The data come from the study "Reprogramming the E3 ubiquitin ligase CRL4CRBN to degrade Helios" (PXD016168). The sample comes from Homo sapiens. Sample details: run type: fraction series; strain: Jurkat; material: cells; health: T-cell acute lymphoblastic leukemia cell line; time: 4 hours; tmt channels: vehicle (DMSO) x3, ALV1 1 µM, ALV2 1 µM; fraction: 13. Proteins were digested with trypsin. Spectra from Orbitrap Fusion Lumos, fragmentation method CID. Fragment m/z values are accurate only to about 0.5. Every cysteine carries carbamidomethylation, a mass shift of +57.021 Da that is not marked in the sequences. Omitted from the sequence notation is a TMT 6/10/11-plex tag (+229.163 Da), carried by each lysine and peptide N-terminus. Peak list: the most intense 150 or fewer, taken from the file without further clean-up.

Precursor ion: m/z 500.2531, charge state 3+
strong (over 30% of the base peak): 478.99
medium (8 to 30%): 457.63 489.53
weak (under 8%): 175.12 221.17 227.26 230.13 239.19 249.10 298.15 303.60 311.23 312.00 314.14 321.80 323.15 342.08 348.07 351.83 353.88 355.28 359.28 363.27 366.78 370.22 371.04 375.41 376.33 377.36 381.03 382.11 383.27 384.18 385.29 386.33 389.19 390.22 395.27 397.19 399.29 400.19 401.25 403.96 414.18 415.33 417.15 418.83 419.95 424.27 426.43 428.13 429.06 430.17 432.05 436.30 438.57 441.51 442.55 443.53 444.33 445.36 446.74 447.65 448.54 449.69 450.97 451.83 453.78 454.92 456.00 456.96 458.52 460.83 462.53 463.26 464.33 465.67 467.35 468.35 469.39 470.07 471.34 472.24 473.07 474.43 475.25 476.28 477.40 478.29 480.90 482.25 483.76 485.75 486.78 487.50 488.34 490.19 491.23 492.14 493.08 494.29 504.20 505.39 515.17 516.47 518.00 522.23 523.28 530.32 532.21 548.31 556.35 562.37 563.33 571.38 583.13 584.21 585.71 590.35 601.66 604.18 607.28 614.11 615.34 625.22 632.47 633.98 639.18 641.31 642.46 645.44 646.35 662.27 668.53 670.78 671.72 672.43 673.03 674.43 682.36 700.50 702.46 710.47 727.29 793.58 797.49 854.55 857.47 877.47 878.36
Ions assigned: 376.33 (y1) | 505.39 (y2) | 642.46 (y3) | 321.80 (y3^2) | 395.27 (y4^2) | 710.47 (b4) | 488.34 (y2-17) | 377.36 (y1 13C)
Possible identities:
  M[+15.9949]DAFM[+15.9949]HEK [90%]
Formula: C59[13C]8H105N13[15N]2O19S2 | Precursor error: +0.9 ppm | Share of listed intensity explained: 8% | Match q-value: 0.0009 | Protein: Deoxyhypusine synthase (DHPS, P49366) | Position in protein: 359-366 | Organism: Homo sapiens | Neutral mass: 1497.737 Da